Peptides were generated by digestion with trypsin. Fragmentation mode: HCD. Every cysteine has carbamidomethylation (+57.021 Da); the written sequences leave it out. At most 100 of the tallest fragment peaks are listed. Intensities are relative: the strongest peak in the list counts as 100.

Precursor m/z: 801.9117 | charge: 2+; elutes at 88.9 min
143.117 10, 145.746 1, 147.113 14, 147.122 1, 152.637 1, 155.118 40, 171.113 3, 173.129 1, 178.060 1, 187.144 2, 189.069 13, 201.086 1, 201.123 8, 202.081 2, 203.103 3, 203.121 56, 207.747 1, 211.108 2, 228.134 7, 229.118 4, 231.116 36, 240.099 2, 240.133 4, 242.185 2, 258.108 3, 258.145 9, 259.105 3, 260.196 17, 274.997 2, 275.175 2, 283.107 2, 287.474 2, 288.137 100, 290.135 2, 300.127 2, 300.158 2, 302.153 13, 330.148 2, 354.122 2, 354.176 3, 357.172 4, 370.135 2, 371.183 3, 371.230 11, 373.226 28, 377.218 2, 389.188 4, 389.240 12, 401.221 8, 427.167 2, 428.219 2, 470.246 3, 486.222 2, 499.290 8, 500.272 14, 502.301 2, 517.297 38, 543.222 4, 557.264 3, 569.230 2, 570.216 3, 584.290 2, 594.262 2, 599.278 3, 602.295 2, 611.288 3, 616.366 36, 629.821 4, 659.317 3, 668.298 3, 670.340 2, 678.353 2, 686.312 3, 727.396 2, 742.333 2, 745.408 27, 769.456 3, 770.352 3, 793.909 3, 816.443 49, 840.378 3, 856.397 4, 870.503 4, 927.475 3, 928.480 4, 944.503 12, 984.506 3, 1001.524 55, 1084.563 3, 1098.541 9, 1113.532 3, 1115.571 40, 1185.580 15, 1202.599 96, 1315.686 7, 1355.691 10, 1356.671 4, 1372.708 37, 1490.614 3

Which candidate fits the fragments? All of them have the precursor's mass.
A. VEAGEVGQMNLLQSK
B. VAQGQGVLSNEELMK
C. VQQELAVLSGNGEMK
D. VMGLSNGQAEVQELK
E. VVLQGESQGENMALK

Candidate D. The b and y ions that match come to 5 for A, 2 for B, 2 for C, 18 for D and 2 for E.

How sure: 99%
Fragment ions: 147.113 (y1); 260.196 (y2); 389.240 (y3); 517.297 (y4); 616.366 (y5); 745.408 (y6); 816.443 (y7); 944.503 (y8); 1001.524 (y9); 1115.571 (y10); 1202.599 (y11); 1315.686 (y12); 1372.708 (y13); 231.116 (b2); 288.137 (b3); 401.221 (b4); 602.295 (b6); 659.317 (b7); 242.185 (y2-H2O); 371.230 (y3-H2O); 499.290 (y4-H2O); 500.272 (y4-NH3); 727.396 (y6-H2O); 927.475 (y8-NH3); 984.506 (y9-NH3); 1098.541 (y10-NH3); 1185.580 (y11-NH3); 470.246 (b5-H2O); 584.290 (b6-H2O); 770.352 (b8-NH3); 203.121 (a2); 373.226 (a4); 143.117 (internal-GL-CO); 171.113 (internal-GL); 173.129 (internal-LS-CO); 189.069 (internal-MG); 201.086 (internal-AE); 201.123 (internal-LS); 202.081 (internal-SN); 211.108 (internal-EV-H2O); 228.134 (internal-VQ); 229.118 (internal-EV); 240.099 (internal-QE-H2O); 240.133 (internal-GLS-H2O); 258.108 (internal-QE); 258.145 (internal-GLS); 259.105 (internal-SNG); 300.127 (internal-NGQ); 300.158 (internal-AEV); 302.153 (internal-MGL); 389.188 (internal-MGLS); 486.222 (internal-EVQE); 928.480 (y8-NH3 isotope)